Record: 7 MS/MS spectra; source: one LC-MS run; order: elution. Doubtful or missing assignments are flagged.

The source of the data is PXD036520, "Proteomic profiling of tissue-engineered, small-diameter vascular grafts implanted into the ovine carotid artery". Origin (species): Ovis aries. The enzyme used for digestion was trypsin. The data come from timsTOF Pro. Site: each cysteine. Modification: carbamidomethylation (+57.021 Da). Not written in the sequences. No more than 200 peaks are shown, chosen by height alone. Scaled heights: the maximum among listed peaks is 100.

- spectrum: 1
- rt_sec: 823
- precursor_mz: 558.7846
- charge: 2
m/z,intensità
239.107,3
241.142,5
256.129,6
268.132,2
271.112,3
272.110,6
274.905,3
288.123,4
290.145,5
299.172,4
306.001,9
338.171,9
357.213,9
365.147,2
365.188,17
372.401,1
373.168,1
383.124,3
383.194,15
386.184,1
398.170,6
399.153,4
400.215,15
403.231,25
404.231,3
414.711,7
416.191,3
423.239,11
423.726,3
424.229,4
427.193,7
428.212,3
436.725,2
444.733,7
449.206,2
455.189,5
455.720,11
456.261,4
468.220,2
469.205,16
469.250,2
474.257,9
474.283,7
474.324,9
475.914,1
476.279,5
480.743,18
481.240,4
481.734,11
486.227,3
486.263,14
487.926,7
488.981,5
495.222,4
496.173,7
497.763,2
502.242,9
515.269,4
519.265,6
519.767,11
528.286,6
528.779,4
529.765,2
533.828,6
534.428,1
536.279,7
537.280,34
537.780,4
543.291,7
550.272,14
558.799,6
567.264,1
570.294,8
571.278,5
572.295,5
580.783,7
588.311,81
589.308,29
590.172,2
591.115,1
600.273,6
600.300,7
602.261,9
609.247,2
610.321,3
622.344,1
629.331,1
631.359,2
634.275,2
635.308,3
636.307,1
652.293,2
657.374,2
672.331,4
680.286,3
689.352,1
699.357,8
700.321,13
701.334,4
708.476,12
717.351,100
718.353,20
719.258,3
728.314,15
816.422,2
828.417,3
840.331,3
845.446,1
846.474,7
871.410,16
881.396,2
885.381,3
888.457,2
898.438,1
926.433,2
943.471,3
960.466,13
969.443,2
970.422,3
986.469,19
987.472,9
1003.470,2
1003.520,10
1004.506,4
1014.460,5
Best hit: LDK[Carbamyl]ENALDR (outside chance) or LDK[Carbamyl]ENAIDR (outside chance) or [Carbamyl]-LDKENALDR (outside chance)
Annotated peaks for the first candidate:
  256.129 b4-H2O 2+
  290.145 y2
  299.172 NAL internal
  383.194 b3-NH3
  400.215 b3
  403.231 y3
  404.231 y3 isotope
  428.212 ENAL internal
  444.733 y7 2+
  456.261 y4-H2O
  474.257 y4
  486.227 K[Carbamyl]ENA internal
  502.242 y8 2+
  550.272 precursor-NH3 2+
  570.294 y5-H2O
  571.278 y5-NH3
  588.311 y5
  700.321 y6-NH3
  717.351 y6
  718.353 y6 isotope
  871.410 y7-NH3
  888.457 y7
  986.469 y8-NH3
  987.472 y8-NH3 isotope
  1003.470 y8

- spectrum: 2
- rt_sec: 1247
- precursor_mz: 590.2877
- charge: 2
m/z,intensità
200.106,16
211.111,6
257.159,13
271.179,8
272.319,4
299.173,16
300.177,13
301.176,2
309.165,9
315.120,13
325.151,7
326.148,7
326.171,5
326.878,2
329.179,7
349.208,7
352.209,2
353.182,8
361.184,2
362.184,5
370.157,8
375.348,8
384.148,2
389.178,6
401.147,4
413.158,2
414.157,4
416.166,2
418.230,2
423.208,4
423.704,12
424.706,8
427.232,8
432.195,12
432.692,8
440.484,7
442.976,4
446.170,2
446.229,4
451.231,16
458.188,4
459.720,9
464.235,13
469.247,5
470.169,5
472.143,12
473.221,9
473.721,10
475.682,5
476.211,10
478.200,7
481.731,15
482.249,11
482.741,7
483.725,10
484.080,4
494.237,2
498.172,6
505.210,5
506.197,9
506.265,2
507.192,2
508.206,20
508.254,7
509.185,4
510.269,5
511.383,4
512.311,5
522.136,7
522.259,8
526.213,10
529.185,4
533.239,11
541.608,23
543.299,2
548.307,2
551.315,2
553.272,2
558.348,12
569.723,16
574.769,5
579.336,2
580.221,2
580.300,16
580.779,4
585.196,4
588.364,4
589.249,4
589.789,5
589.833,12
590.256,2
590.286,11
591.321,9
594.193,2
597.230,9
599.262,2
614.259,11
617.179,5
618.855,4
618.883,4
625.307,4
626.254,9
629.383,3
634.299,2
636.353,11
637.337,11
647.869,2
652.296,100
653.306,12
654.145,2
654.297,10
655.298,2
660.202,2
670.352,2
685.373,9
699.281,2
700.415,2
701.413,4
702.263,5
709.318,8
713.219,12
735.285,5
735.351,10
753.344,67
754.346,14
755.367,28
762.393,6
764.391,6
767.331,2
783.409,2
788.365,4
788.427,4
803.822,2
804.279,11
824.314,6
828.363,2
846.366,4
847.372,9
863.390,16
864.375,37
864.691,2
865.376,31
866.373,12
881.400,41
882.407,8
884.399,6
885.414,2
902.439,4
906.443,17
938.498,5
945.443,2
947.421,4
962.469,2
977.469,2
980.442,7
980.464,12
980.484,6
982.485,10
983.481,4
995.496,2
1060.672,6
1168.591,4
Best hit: [Carbamyl]-GVVQTGMDTTK (probable)
Molecular formula: C47H82N14O19S; Monoisotopic mass: 1178.5601 Da; Backbone bonds with an ion: 6 of 10
Annotated peaks:
  200.106 b2
  271.179 a3
  299.173 b3
  329.179 VQT internal
  349.208 y3
  427.232 b4
  432.195 y8-H2O 2+
  432.692 y8-H2O 2+ isotope
  446.229 y4-H2O
  464.235 y4
  481.731 y9-H2O 2+
  510.269 b5-H2O
  590.286 precursor 2+
  652.296 y6
  753.344 y7
  754.346 y7 isotope
  863.390 y8-H2O
  864.375 y8-NH3
  865.376 y8-NH3 isotope
  866.373 y8-NH3 2nd isotope
  881.400 y8
  882.407 y8 isotope
  962.469 y9-H2O
  980.464 y9

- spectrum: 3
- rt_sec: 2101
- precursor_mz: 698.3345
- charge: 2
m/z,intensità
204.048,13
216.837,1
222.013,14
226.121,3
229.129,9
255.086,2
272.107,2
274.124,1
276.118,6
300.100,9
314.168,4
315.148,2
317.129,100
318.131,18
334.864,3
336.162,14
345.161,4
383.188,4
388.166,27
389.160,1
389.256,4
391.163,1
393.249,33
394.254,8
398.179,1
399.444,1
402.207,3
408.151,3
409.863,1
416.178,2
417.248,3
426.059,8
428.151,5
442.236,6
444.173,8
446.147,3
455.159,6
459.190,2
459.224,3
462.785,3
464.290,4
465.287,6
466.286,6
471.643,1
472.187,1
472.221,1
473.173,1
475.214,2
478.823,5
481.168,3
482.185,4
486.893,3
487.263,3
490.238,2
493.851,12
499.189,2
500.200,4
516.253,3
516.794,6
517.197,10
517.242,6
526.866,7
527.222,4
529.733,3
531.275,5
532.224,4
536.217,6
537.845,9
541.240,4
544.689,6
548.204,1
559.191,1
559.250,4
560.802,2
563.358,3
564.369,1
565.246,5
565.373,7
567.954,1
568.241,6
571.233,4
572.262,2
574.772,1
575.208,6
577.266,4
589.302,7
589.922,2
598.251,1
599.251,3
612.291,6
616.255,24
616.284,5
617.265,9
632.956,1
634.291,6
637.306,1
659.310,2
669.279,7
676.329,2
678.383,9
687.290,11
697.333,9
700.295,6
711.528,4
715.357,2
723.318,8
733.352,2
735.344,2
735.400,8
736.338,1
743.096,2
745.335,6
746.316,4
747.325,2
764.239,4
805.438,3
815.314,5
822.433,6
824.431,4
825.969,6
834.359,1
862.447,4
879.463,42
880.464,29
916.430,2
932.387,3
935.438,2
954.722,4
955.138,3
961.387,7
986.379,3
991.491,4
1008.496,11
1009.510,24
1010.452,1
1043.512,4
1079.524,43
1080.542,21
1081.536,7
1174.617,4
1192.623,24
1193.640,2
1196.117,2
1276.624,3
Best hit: [Carbamyl]-CLAEGSGDVAFVK (probable)
Molecular formula: C59H94N16O21S; Monoisotopic mass: 1394.6500 Da; Backbone bonds with an ion: 10 of 12
Annotated peaks:
  204.048 b1
  317.129 b2
  318.131 b2 isotope
  388.166 b3
  393.249 y3
  394.254 y3 isotope
  417.248 VAFV internal
  464.290 y4
  499.189 b4-H2O
  531.275 y11-H2O 2+
  563.358 y5
  678.383 y6
  735.400 y7
  815.314 b8-H2O
  822.433 y8
  862.447 y9-NH3
  879.463 y9
  880.464 y9 isotope
  932.387 b9
  991.491 y10-NH3
  1008.496 y10
  1079.524 y11
  1174.617 y12-H2O
  1192.623 y12

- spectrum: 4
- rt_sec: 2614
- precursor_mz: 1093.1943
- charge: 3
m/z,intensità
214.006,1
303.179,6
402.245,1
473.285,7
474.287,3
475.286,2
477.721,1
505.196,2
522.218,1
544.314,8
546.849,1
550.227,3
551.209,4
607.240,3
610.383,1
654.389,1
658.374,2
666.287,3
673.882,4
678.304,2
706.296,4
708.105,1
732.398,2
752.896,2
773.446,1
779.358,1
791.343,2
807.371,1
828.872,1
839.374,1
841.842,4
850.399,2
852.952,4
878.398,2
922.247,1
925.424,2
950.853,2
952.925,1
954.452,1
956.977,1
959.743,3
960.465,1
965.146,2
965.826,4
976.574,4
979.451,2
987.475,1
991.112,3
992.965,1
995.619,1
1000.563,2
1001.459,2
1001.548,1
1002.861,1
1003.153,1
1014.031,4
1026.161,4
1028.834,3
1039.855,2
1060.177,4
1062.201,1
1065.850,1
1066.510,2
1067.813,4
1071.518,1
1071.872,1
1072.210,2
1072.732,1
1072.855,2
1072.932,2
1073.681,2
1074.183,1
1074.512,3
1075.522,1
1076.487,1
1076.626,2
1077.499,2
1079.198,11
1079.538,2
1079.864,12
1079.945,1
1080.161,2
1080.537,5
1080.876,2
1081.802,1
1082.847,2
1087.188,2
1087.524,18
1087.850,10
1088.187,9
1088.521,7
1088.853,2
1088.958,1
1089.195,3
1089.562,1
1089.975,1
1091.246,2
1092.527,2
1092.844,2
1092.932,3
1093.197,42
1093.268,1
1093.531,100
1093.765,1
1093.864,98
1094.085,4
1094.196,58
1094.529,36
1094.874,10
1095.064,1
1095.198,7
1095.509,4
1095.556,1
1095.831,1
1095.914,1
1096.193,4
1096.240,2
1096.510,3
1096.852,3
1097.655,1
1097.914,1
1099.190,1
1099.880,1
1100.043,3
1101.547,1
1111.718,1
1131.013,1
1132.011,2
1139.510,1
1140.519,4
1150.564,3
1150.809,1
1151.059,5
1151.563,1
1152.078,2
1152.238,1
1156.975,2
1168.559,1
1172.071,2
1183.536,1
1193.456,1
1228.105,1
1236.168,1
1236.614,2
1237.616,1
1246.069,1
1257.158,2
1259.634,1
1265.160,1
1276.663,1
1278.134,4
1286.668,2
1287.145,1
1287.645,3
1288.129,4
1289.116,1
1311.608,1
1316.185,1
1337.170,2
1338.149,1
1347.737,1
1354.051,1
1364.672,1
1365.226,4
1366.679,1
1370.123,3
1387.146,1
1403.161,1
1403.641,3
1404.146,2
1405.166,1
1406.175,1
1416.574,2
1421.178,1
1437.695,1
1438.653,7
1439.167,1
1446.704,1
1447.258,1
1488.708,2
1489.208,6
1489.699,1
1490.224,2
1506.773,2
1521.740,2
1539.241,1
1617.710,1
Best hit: AAEDYGVTK[Carbamyl]TDM[Oxidation]FQTVDLFEGKDLAAVQR (outside chance)
Annotated peaks:
  303.179 y2
  402.245 y3
  473.285 y4
  474.287 y4 isotope
  544.314 y5
  607.240 b6
  673.882 y12 2+
  706.296 b7
  1087.188 precursor-H2O 3+
  1087.524 precursor-NH3 3+
  1087.850 precursor-NH3 3+ isotope
  1088.187 precursor-NH3 3+ 2nd isotope
  1088.521 precursor-NH3 3+ 3rd isotope
  1093.197 precursor 3+
  1093.531 precursor 3+ isotope
  1093.864 precursor 3+ 2nd isotope
  1094.196 precursor 3+ 3rd isotope
  1100.043 y19 2+
  1150.564 y20 2+
  1151.059 y20 2+ isotope
  1151.563 y20 2+ 2nd isotope
  1278.134 y22-NH3 2+
  1364.672 y24 2+
  1403.161 b25 2+
  1437.695 y25-NH3 2+
  1438.653 b26 2+

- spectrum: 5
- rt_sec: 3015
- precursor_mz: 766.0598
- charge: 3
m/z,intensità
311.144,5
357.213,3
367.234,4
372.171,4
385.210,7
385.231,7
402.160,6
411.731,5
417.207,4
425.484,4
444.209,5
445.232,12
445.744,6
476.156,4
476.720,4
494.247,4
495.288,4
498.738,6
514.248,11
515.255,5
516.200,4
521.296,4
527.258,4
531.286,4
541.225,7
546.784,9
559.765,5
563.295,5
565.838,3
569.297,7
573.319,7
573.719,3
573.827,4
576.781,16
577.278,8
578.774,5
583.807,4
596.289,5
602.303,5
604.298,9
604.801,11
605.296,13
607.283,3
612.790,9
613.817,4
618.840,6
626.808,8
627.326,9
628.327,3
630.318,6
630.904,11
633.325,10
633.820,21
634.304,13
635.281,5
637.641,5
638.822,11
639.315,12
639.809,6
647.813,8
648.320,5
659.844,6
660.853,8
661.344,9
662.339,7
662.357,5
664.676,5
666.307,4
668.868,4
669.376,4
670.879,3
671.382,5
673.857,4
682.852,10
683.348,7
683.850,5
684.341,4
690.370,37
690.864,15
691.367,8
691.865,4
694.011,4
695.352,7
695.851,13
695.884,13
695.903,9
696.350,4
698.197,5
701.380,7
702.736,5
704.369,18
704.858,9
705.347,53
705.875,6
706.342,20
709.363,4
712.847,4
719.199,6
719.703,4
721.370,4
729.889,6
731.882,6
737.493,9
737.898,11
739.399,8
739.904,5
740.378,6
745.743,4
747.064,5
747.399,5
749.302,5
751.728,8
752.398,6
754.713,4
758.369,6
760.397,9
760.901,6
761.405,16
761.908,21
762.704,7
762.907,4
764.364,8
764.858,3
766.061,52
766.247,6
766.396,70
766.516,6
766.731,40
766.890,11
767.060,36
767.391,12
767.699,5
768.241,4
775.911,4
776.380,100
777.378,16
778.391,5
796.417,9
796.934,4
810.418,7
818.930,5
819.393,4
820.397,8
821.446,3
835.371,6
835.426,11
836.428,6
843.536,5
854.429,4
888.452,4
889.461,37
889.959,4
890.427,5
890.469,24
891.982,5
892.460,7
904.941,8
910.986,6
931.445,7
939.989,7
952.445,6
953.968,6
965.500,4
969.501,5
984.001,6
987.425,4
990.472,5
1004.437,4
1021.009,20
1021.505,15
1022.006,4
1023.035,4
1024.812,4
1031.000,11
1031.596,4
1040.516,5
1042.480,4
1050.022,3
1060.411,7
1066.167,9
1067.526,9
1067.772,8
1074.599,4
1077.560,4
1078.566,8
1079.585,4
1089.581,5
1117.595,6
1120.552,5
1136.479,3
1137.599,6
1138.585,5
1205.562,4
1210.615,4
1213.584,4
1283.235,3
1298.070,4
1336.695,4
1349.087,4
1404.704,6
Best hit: [Carbamyl]-VLEELHKAEDSLLAADETAAK (favoured)
Annotated peaks:
  357.213 a3
  385.210 b3
  444.209 KAED internal
  445.232 y9 2+
  514.248 b4
  515.255 b4 isotope
  546.784 b9 2+
  604.298 b10 2+
  604.801 b10 2+ isotope
  627.326 b5
  628.327 b5 isotope
  634.304 y6
  638.822 b11-H2O 2+
  639.315 b11-NH3 2+
  647.813 b11 2+
  648.320 b11 2+ isotope
  695.352 b12-H2O 2+
  695.851 b12-NH3 2+
  696.350 b12-NH3 2+ isotope
  704.369 b12 2+
  705.347 y7
  752.398 b13-NH3 2+
  758.369 y8-H2O
  760.397 precursor-NH3 3+
  766.061 precursor 3+
  766.396 precursor 3+ isotope
  766.731 precursor 3+ 2nd isotope
  767.060 precursor 3+ 3rd isotope
  776.380 y8
  777.378 y8 isotope
  796.417 b14 2+
  835.426 y16 2+
  889.461 y9
  890.469 y9 isotope
  891.982 y17 2+
  953.968 b17 2+
  1021.009 y19 2+
  1021.505 y19 2+ isotope
  1022.006 y19 2+ 2nd isotope
  1031.000 b19-H2O 2+
  1077.560 y20 2+
  1089.581 y11
  1404.704 y14

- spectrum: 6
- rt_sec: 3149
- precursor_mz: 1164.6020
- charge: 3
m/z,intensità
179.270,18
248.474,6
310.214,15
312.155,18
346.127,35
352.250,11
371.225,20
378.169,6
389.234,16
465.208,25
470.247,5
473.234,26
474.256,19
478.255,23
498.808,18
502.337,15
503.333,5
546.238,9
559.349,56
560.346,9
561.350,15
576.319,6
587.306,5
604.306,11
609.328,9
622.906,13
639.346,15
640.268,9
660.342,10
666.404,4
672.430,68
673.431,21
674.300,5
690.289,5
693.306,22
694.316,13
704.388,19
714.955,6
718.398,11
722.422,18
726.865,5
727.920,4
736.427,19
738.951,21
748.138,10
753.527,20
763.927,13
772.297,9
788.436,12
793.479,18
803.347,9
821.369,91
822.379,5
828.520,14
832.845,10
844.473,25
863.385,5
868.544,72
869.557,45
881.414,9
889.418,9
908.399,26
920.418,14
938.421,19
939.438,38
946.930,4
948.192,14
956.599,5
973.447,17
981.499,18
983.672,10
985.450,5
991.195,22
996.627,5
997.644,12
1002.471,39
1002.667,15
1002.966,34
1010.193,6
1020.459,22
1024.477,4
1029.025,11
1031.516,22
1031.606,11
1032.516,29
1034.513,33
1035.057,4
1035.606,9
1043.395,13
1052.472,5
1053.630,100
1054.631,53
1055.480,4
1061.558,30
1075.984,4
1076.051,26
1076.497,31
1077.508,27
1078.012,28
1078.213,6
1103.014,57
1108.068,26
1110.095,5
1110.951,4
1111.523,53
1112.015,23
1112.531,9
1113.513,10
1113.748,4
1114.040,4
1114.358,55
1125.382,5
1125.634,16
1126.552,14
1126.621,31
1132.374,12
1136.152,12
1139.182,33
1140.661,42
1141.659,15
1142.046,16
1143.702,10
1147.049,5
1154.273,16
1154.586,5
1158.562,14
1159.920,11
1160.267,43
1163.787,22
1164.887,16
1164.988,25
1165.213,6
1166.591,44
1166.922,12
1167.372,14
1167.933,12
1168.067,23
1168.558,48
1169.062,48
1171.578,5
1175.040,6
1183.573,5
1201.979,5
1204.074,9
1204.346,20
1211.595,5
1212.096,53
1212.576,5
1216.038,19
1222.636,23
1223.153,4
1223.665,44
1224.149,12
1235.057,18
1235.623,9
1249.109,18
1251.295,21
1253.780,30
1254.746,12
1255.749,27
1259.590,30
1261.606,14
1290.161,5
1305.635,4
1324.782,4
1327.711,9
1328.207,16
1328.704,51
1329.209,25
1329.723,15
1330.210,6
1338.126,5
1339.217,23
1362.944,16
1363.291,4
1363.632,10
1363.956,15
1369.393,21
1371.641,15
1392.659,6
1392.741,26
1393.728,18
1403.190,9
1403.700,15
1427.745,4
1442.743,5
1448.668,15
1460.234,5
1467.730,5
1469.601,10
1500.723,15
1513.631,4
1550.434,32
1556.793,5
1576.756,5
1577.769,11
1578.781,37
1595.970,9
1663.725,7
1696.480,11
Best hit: ISDTEFQPLPM[Oxidation]DADGTTALFALSGQPVIGLELK isolated at M+1 (favoured) or ISDTEFQPLP[Oxidation]MDADGTTALFALSGQPVIGLELK isolated at M+1 (outside chance) or ISDTEFQP[Oxidation]LPMDADGTTALFALSGQPVIGLELK isolated at M+1 (outside chance)
The site of the modification is ambiguous.
Annotated peaks for the first candidate:
  310.214 PVI internal
  346.127 DTE internal
  371.225 y3-H2O
  389.234 y3
  498.808 y9 2+
  546.238 b5
  559.349 y5
  672.430 y6
  673.431 y6 isotope
  693.306 b6
  694.316 b6 isotope
  727.920 y14-NH3 2+
  736.427 y14 2+
  803.347 b7-H2O
  821.369 b7
  822.379 b7 isotope
  868.544 y8
  996.627 y9
  1031.516 b9
  1032.516 b9 isotope
  1035.606 y10-H2O
  1053.630 y10
  1054.631 y10 isotope
  1111.523 b10-NH3
  1112.531 b10-NH3 isotope
  1140.661 y11
  1141.659 y11 isotope
  1158.562 precursor-NH3 3+
  1211.595 b11-CH4SO
  1324.782 y13

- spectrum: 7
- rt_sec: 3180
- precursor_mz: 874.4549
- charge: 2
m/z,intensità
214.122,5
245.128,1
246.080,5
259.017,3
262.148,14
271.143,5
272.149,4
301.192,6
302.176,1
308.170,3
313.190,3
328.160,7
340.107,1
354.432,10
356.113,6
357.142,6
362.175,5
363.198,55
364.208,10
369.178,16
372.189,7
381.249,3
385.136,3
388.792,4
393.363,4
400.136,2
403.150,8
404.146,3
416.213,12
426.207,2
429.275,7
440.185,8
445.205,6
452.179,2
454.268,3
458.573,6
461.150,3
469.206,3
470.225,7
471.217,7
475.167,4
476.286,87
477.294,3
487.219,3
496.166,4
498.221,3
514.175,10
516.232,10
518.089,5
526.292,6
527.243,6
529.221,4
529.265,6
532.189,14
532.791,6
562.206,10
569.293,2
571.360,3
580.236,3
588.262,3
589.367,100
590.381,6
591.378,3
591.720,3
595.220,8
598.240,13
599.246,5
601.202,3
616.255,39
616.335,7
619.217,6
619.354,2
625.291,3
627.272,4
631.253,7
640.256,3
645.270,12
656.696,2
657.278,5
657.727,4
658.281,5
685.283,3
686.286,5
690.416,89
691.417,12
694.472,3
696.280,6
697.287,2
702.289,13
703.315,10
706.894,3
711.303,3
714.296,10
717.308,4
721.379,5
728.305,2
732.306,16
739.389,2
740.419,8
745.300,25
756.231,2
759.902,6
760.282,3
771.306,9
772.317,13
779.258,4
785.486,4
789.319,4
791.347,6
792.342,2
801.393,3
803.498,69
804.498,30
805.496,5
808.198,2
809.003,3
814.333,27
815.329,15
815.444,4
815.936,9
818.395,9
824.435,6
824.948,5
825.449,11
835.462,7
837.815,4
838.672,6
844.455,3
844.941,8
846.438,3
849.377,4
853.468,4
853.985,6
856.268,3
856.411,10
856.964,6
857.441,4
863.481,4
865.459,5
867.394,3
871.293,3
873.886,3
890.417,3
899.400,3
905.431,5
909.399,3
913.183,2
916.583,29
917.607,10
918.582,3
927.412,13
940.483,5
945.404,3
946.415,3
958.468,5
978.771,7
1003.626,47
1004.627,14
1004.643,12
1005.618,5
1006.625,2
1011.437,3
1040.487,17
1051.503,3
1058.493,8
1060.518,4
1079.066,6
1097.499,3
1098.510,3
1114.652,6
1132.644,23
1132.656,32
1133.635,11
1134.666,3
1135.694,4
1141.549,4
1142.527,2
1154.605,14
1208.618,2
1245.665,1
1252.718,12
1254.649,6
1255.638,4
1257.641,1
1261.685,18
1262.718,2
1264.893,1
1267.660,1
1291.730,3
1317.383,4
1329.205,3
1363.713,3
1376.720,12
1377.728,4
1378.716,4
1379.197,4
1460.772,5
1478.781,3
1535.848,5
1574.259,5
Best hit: [Carbamyl]-GLGTDEESILTLLTSR (probable)
Molecular formula: C73H126N20O29; Monoisotopic mass: 1746.9000 Da; Backbone bonds with an ion: 14 of 15
Annotated peaks:
  214.122 b2
  245.128 y2-NH3
  262.148 y2
  271.143 b3
  363.198 y3
  372.189 b4
  461.150 DEES internal
  469.206 b5-H2O
  475.167 TDEE internal
  476.286 y4
  477.294 y4 isotope
  487.219 b5
  571.360 y5-H2O
  588.262 a6
  589.367 y5
  598.240 b6-H2O
  599.246 b6-H2O isotope
  616.255 b6
  690.416 y6
  691.417 y6 isotope
  717.308 a7
  739.389 y13 2+
  745.300 b7
  785.486 y7-H2O
  803.498 y7
  804.498 y7 isotope
  805.496 y7 2nd isotope
  814.333 b8-H2O
  815.329 b8-H2O isotope
  815.444 y15-H2O 2+
  815.936 y15-NH3 2+
  824.435 y15 2+
  865.459 precursor-H2O 2+
  916.583 y8
  927.412 b9-H2O
  945.404 b9
  946.415 b9 isotope
  1003.626 y9
  1004.627 y9 isotope
  1040.487 b10-H2O
  1058.493 b10
  1114.652 y10-H2O
  1132.656 y10
  1141.549 b11-H2O
  1261.685 y11
  1376.720 y12
  1377.728 y12 isotope
  1460.772 y13-NH3